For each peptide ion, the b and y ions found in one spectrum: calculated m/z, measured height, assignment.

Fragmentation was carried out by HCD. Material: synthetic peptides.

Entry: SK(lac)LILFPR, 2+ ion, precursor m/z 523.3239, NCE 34
175.12 = 7 y1,
272.17 = 14 y2,
288.16 = 55 b2,
314.21 = 2 b5^2,
401.24 = 27 b3,
419.24 = 17 y3,
479.81 = 1 y7^2,
514.32 = 3 b4,
532.32 = 40 y4,
627.41 = 1 b5,
645.41 = 60 y5,
758.49 = 100 y6,
958.61 = 1 y7

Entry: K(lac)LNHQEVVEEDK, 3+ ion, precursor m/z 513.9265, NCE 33
147.11 = 47 y1,
262.14 = 95 y2,
283.16 = 5 b4^2,
310.15 = 10 y5^2,
314.21 = 13 b2,
347.19 = 45 b5^2,
391.18 = 28 y3,
411.71 = 46 b6^2,
428.25 = 17 b3,
461.24 = 7 b7^2,
520.22 = 68 y4,
556.76 = 33 y9^2,
565.31 = 29 b4,
613.79 = 32 y10^2,
619.29 = 100 y5,
670.33 = 23 y11^2,
693.37 = 23 b5,
718.36 = 44 y6,
822.41 = 73 b6,
847.40 = 27 y7,
921.48 = 34 b7,
975.46 = 17 y8,
1020.55 = 10 b8,
1112.52 = 4 y9,
1149.59 = 4 b9

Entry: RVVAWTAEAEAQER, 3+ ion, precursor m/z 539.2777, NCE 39
175.12 = 80 y1,
252.13 = 1 y4^2,
256.18 = 5 b2,
304.16 = 22 y2,
306.68 = 4 b5^2,
355.25 = 18 b3,
357.21 = 3 b6^2,
392.73 = 1 b7^2,
426.28 = 63 b4,
432.22 = 26 y3,
457.25 = 1 b8^2,
503.26 = 100 y4,
612.36 = 53 b5,
632.30 = 73 y5,
703.34 = 97 y6,
713.41 = 41 b6,
784.45 = 39 b7,
832.38 = 56 y7,
903.42 = 31 y8,
913.49 = 20 b8,
984.53 = 3 b9,
1004.46 = 7 y9

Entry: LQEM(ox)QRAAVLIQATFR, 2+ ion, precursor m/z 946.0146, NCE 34
175.12 = 100 y1,
242.15 = 23 b2,
322.19 = 23 y2,
371.19 = 18 b3,
622.33 = 54 y5,
735.41 = 45 y6,
848.50 = 55 y7,
947.57 = 90 y8,
1649.88 = 15 y14

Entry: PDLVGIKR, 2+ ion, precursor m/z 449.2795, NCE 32
175.12 = 49 y1,
213.09 = 99 b2,
286.70 = 3 y5^2,
303.21 = 7 y2,
326.17 = 48 b3,
343.24 = 5 y6^2,
400.75 = 5 y7^2,
416.30 = 6 y3,
425.24 = 3 b4,
473.32 = 100 y4,
482.26 = 2 b5,
572.39 = 72 y5,
685.47 = 71 y6,
800.50 = 90 y7

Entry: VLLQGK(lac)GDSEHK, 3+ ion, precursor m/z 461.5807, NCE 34
147.11 = 24 y1,
207.11 = 1 y3^2,
213.16 = 40 b2,
250.63 = 2 y4^2,
284.17 = 41 y2,
308.14 = 1 y5^2,
326.24 = 3 b3,
336.65 = 1 y6^2,
413.21 = 5 y3,
436.71 = 7 y7^2,
454.30 = 1 b4,
465.22 = 8 y8^2,
500.25 = 33 y4,
529.25 = 6 y9^2,
585.79 = 7 y10^2,
615.27 = 11 y5,
642.33 = 1 y11^2,
672.29 = 75 y6,
768.46 = 2 b7,
872.41 = 14 y7,
883.49 = 1 b8,
929.43 = 100 y8,
1057.49 = 6 y9,
1170.57 = 2 y10

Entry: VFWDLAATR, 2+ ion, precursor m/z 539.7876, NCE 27
175.12 = 2 y1,
247.14 = 36 b2,
276.17 = 3 y2,
347.20 = 11 y3,
416.72 = 14 y7^2,
418.24 = 25 y4,
433.22 = 3 b3,
490.25 = 9 y8^2,
531.32 = 26 y5,
548.25 = 4 b4,
646.35 = 44 y6,
661.33 = 1 b5,
832.43 = 100 y7,
979.50 = 10 y8

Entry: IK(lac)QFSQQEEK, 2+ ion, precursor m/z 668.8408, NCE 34
147.11 = 18 y1,
276.16 = 13 y2,
314.21 = 78 b2,
405.20 = 13 y3,
442.27 = 19 b3,
533.26 = 17 y4,
589.33 = 3 b4,
612.30 = 14 y9^2,
661.32 = 10 y5,
748.35 = 60 y6,
895.42 = 100 y7,
1023.47 = 88 y8,
1223.59 = 25 y9

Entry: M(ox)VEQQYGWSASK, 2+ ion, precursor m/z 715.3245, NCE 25
147.11 = 7 y1,
234.14 = 20 y2,
247.11 = 56 b2,
305.18 = 15 y3,
376.15 = 45 b3,
392.21 = 44 y4,
504.21 = 15 b4,
527.75 = 3 y9^2,
578.29 = 12 y5,
592.27 = 5 y10^2,
632.27 = 18 b5,
635.31 = 52 y6,
641.81 = 2 y11^2,
795.33 = 13 b6,
798.38 = 56 y7,
852.36 = 5 b7,
926.44 = 37 y8,
1038.43 = 10 b8,
1054.50 = 50 y9,
1125.47 = 3 b9,
1183.54 = 100 y10,
1196.50 = 3 b10,
1282.61 = 8 y11,
1283.54 = 2 b11

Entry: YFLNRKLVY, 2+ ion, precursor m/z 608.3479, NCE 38
182.08 = 40 y1,
281.15 = 24 y2,
311.14 = 58 b2,
411.73 = 4 b6^2,
424.22 = 4 b3,
453.28 = 7 y7^2,
468.28 = 51 b7^2,
517.81 = 12 b8^2,
522.33 = 5 y4,
526.82 = 10 y8^2,
538.27 = 1 b4,
678.43 = 10 y5,
694.37 = 12 b5,
792.47 = 45 y6,
822.46 = 55 b6,
905.56 = 100 y7,
935.55 = 19 b7,
1034.61 = 4 b8,
1052.63 = 36 y8

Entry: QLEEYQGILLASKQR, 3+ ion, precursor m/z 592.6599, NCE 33
175.12 = 9 y1,
216.14 = 3 y3^2,
242.15 = 9 b2,
259.66 = 5 y4^2,
295.17 = 10 y5^2,
303.18 = 10 y2,
351.72 = 18 y6^2,
371.19 = 3 b3,
408.26 = 21 y7^2,
431.27 = 10 y3,
464.80 = 4 y8^2,
493.31 = 32 y9^2,
500.24 = 3 b4,
518.30 = 46 y4,
557.34 = 19 y10^2,
589.34 = 100 y5,
638.87 = 27 y11^2,
663.30 = 3 b5,
702.43 = 82 y6,
767.91 = 16 y13^2,
815.51 = 89 y7,
824.46 = 3 y14^2,
848.38 = 6 b7,
928.59 = 10 y8,
961.46 = 2 b8,
985.62 = 40 y9,
1113.67 = 6 y10,
1276.74 = 3 y11